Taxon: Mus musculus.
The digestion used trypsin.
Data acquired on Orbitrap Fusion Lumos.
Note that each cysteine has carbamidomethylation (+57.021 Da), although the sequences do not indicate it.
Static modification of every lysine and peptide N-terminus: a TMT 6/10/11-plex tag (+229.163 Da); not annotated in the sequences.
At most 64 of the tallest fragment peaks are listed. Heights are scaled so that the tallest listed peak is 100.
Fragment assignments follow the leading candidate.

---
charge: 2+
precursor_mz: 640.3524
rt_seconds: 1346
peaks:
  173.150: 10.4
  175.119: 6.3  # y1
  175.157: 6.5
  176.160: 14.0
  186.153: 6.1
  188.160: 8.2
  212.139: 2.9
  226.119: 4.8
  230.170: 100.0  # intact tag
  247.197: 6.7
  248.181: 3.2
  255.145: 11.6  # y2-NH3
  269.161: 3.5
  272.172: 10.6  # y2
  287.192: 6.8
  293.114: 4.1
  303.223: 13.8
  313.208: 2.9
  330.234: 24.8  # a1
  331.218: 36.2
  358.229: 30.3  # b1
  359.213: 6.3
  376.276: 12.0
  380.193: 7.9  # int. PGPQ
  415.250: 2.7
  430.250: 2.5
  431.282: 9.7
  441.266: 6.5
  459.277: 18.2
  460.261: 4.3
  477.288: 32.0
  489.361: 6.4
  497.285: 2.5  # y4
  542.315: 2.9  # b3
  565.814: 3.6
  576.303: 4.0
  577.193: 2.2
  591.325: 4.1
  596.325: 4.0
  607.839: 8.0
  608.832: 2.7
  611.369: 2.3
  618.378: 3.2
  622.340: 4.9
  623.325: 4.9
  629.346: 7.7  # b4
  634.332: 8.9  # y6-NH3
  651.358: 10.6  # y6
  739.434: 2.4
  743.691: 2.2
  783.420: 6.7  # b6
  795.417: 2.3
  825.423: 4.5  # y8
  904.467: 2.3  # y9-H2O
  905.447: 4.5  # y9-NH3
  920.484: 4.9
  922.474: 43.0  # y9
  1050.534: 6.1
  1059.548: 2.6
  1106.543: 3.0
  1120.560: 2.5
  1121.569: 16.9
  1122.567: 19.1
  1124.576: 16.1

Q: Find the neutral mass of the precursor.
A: Taking the proton mass 1.00728 off the m/z and then multiplying by 2 gives 1278.690 Da.

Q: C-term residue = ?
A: R, arginine.

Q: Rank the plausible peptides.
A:
1. QPSSPGPQPR, confident

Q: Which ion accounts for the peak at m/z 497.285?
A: m/z: 497.285 | Ion: y4 | Description: the last 4 residues (PQPR), charge 1+

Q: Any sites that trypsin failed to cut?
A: It has none.

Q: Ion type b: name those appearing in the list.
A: b1, b3, b4 and b6.